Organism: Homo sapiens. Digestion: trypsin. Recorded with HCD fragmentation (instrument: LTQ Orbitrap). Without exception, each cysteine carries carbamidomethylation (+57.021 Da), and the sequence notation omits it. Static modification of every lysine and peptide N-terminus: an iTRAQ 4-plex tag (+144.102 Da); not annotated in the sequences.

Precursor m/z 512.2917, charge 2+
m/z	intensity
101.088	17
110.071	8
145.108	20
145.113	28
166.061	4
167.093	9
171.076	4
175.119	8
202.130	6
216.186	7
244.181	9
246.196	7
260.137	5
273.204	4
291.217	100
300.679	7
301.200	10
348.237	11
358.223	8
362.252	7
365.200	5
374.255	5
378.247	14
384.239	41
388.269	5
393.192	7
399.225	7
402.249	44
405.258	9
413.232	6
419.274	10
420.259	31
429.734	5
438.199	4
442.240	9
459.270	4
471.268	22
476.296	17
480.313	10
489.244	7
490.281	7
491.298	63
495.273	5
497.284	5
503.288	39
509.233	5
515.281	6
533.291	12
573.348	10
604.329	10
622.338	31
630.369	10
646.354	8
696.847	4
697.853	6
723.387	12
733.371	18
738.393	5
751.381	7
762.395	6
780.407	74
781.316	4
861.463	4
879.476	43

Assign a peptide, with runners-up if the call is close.
1. VGTMAEK (firm, 99%)

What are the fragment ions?
intact tag 145.108; a1 216.186; b1 244.181; a2 273.204; y1 291.217; b2 301.200; a3 374.255; b3-H2O 384.239; b3 402.249; y2 420.259; y3 491.298; p-H2O++ 503.288; b4-H2O 515.281; b4 533.291; b5 604.329; y4 622.338; y5 723.387; b6 733.371; y6-H2O 762.395; y6 780.407

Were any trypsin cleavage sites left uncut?
No site was missed.